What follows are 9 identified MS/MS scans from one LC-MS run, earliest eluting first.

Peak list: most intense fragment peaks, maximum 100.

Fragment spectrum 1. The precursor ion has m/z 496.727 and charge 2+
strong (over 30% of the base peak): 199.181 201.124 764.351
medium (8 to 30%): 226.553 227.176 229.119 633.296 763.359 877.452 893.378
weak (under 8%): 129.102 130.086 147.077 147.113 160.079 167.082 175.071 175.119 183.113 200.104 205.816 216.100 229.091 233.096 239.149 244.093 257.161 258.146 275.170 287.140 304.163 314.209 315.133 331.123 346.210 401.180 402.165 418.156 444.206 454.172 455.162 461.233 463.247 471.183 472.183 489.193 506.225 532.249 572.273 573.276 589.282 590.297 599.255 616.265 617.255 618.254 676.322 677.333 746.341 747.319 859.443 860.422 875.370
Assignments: a2 at 201.124, b2 at 229.119, y5 at 633.296, y7 at 893.378, y4 at 532.249, y1 at 175.119, y7-H2O at 875.370, y5-NH3 at 616.265, y2 at 304.163, y3-NH3 at 401.180
Hits:
1) VEMTNNER | 99%
Matched intensity: 25% | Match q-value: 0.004

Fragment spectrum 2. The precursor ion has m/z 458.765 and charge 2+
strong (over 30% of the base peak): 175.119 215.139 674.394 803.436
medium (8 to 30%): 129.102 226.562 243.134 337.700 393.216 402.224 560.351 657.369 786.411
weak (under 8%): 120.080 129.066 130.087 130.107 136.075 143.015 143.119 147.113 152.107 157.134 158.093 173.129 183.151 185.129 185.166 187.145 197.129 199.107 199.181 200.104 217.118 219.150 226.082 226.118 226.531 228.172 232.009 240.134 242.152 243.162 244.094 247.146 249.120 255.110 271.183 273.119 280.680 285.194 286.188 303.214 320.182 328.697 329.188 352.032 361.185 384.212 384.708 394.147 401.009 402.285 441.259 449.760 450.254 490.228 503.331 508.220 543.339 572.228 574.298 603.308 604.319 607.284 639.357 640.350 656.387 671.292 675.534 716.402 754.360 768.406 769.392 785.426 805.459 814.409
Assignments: y6 at 674.394, a2 at 215.139, y7 at 803.436, y1 at 175.119, b2 at 243.134, y5 at 560.351, y6-NH3 at 657.369, y7-H2O^2+ at 393.216, y6^2+ at 337.700, y7-NH3 at 786.411, y7^2+ at 402.224, y7-H2O at 785.426, y4 at 503.331, y3 at 402.285, y2 at 303.214, p-NH3^2+ at 450.254, y6-H2O at 656.387, y5^2+ at 280.680, p-H2O^2+ at 449.760, y6-H2O^2+ at 328.697, internal-EN-H2O at 226.082, y1-NH3 at 158.093, internal-EN at 244.094, internal-NGT-H2O at 255.110, y4-H2O^2+ at 243.162, internal-VK at 228.172, y2-NH3 at 286.188, internal-NGT at 273.119
Hits:
1) LENGTVKR | 99%
Matched intensity: 71% | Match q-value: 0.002

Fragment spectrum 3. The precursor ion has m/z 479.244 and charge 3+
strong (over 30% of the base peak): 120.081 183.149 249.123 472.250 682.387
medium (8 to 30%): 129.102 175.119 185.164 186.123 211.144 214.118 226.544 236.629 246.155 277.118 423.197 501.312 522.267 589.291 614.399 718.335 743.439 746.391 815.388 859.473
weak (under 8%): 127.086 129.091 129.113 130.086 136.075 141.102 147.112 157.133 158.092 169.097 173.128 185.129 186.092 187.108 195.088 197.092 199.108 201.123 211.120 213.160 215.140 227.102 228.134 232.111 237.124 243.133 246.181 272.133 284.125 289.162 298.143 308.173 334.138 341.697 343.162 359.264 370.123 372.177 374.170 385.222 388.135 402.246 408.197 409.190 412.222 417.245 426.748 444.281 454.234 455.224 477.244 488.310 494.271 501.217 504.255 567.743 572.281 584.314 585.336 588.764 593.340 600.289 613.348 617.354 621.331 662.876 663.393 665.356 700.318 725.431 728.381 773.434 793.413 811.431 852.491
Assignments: y7 at 815.388, y1 at 175.119, b5 at 522.267, y5 at 589.291, y6 at 718.335, b4 at 423.197, y7^2+ at 408.197, b2 at 195.088, a5 at 494.271, b6 at 621.331, y3 at 417.245, b3 at 308.173, y1-NH3 at 158.092, immonium R at 129.113, b5-H2O at 504.255, a6 at 593.340, y6-H2O at 700.318
Hits:
1) GHLDVVPEGDIER | 90%
Matched intensity: 13% | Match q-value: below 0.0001

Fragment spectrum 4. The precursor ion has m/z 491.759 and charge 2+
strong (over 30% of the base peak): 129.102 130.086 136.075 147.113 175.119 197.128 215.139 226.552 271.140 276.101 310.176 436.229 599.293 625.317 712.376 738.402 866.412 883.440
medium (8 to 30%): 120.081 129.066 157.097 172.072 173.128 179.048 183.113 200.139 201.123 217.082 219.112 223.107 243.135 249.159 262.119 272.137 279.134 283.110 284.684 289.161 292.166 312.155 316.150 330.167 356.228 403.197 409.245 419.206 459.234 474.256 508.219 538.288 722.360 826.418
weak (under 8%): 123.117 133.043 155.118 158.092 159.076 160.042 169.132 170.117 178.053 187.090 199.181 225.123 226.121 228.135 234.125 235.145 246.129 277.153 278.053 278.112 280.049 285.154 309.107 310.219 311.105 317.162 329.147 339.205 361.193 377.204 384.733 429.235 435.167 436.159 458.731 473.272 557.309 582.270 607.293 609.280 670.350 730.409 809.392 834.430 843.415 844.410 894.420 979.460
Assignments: y4 at 599.293, y7 at 883.440, a2 at 129.102, immonium Y at 136.075, y3 at 436.229, y1 at 175.119, b3 at 271.140, y5 at 712.376, y7-NH3 at 866.412, y6 at 826.418, b2 at 157.097, immonium F at 120.081, y2-NH3 at 272.137, y2 at 289.161, y3-NH3 at 419.206, internal-GNL at 285.154, y6-NH3 at 809.392, y4-NH3 at 582.270, y1-NH3 at 158.092
Hits:
1) VGNLYFNR | 99%
Matched intensity: 38% | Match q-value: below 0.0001

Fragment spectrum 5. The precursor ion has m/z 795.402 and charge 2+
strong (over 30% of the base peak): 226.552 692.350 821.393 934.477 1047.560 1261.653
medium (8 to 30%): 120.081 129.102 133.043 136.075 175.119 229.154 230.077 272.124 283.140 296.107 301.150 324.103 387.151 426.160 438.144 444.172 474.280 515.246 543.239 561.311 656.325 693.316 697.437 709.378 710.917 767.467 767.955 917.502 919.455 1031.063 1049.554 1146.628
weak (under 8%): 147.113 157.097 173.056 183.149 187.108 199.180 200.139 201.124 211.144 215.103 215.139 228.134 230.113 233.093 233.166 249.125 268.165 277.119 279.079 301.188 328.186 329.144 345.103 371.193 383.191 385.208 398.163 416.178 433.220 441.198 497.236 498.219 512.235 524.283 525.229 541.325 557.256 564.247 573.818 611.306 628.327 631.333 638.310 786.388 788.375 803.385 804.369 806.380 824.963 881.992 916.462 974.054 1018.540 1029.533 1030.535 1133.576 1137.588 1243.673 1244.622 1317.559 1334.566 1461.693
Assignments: y8 at 934.477, y9 at 1047.560, y7 at 821.393, y11 at 1261.653, y6 at 692.350, y10 at 1146.628, y5 at 561.311, b3 at 230.077, y1-H2O at 129.102, b5 at 444.172, internal-DGV at 272.124, a4 at 301.150, b5-H2O at 426.160, b6 at 543.239, a6 at 515.246, y4 at 474.280, b7 at 656.325, y13^2+ at 709.378, internal-DGVD at 387.151, b6-H2O at 525.229, y11^2+ at 631.333, a7 at 628.327, y7-NH3 at 804.369, b4 at 329.144, y9-NH3 at 1030.535, internal-VD at 215.103, y10^2+ at 573.818, b7-H2O at 638.310, p-H2O^2+ at 786.388, internal-GVDV at 371.193, b2 at 173.056, y9^2+ at 524.283, a5 at 416.178, internal-VD-CO at 187.108, y11-NH3 at 1244.622, internal-DVL at 328.186, y8-H2O at 916.462, internal-GV at 157.097, y1 at 147.113, y7-H2O at 803.385
Hits:
1) GDGVDVLLEMSGNRK | 99%
Matched intensity: 58% | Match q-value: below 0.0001

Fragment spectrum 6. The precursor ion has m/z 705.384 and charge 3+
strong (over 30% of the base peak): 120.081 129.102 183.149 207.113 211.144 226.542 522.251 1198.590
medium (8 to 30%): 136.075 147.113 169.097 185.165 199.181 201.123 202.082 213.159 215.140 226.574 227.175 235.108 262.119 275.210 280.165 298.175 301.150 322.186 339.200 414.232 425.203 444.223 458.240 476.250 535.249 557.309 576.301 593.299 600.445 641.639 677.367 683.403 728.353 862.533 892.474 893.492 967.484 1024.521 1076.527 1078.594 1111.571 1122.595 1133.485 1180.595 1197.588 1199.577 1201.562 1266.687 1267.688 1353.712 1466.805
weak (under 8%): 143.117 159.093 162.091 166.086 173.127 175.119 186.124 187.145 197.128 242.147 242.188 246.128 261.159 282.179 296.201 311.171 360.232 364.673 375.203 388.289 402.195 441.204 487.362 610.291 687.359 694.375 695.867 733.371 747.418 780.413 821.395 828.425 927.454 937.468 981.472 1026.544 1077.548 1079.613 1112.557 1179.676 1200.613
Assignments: a2 at 207.113, immonium F at 120.081, y1-H2O at 129.102, y12 at 1353.712, internal-SNV at 301.150, b2 at 235.108, y9 at 1078.594, y7 at 862.533, y2 at 275.210, y11 M+1 at 1267.688, y12^2+ at 677.367, y11 at 1266.687, y1 at 147.113, internal-SNVL at 414.232, y5 at 600.445, y13 at 1466.805, b5 at 535.249, y10 at 1179.676, y3 at 388.289, y4 at 487.362
Hits:
1) SFSNVLLSSTTDFDIVIKK | 99%
Matched intensity: 28% | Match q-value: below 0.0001

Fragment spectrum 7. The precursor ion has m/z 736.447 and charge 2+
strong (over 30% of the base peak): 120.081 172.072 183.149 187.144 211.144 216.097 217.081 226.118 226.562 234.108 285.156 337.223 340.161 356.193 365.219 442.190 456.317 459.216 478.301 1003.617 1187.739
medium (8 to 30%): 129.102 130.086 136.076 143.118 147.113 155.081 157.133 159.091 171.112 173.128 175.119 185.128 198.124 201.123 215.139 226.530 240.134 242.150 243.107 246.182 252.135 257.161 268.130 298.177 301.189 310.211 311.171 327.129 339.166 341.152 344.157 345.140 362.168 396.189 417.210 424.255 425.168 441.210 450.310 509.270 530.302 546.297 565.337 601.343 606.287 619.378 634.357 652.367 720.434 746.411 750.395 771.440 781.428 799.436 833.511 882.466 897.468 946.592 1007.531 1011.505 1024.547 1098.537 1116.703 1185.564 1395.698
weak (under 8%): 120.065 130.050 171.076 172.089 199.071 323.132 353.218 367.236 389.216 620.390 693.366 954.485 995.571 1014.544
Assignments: y4 at 456.317, b3 at 285.156, b2 at 172.072, y9 at 1003.617, y11 at 1187.739, b4 at 356.193, y6 at 720.434, y5 at 619.378, y7 at 833.511, y1-H2O at 129.102, b3-NH3 at 268.130, y10 at 1116.703, immonium Y at 136.076, y2 at 246.182, y1 at 147.113, a3 at 257.161, internal-PIV at 310.211, b4-NH3 at 339.166, internal-GIA at 242.150, b6-NH3 at 509.270, y8 at 946.592, y1-NH3 at 130.086
Hits:
1) NGIALGIITYPIVK | 99%
Matched intensity: 27% | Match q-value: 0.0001

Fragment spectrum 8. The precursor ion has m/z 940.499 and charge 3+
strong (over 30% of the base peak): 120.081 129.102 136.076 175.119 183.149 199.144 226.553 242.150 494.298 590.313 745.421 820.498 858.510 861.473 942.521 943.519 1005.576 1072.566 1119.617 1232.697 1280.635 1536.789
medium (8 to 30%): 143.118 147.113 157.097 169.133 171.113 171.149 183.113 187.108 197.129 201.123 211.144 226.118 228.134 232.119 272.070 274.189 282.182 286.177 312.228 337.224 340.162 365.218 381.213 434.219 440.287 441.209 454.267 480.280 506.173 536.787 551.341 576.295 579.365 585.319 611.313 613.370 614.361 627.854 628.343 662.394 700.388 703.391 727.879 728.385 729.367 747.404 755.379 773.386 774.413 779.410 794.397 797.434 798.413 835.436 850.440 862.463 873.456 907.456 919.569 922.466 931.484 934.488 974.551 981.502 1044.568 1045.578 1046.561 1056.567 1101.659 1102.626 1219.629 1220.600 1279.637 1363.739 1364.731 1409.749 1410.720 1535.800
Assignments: immonium F at 120.081, y9 at 1119.617, y6 at 745.421, y7 at 858.510, y1 at 175.119, b8 at 943.519, y8 at 1005.576, y10 at 1232.697, b9 at 1072.566, a9 M+1 at 1045.578, y13 at 1535.800, y6-NH3 at 728.385, b5 at 613.370, a9 at 1044.568, b13^2+ at 727.879, y11 M+1 at 1364.731, b6 at 700.388, b10^2+ at 585.319, b10-H2O^2+ at 576.295, b9^2+ at 536.787, y15^2+ at 873.456, y11 at 1363.739
Hits:
1) TRELLSKDEPIGDMLNFISQEILR isolated at M+2 | 99%
Matched intensity: 28% | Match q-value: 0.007

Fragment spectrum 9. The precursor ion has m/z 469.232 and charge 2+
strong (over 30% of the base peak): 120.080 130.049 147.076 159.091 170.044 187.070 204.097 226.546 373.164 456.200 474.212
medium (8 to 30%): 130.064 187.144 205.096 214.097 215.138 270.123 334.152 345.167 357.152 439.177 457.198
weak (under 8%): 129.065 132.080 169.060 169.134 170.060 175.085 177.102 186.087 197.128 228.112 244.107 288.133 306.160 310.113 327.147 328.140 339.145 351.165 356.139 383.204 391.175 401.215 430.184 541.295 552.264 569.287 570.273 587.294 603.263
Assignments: y1-NH3 at 130.049, immonium F at 120.080, y1 at 147.076, y2-NH3 at 187.070, y2 at 204.097, immonium W at 159.091, b3-H2O at 456.200, b3 at 474.212, b2 at 373.164, a2 at 345.167, internal-WT-H2O at 270.123, internal-FG at 205.096, internal-TI-CO at 187.144, internal-TI at 215.138, b4-H2O at 569.287, internal-WTI-H2O at 383.204, y3 at 351.165, internal-WT at 288.133, y2-H2O at 186.087, b4 at 587.294, y1-H2O at 129.065, internal-WTI at 401.215, internal-FG-CO at 177.102, internal-TI-H2O at 197.128
Hits:
1) WWTIFGQ | 98%
Matched intensity: 69% | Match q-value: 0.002

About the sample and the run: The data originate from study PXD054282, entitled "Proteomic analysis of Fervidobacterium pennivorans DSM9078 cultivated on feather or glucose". The sample originates from Fervidobacterium pennivorans DSM 9078. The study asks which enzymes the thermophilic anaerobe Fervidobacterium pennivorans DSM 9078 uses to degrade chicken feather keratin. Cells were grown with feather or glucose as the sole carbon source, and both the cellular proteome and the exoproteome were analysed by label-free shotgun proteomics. Recorded for this sample: strain: DSM 9078; genome: CP003260. Proteins were subjected to digestion with trypsin. Analysis was carried out on Orbitrap Exploris 480.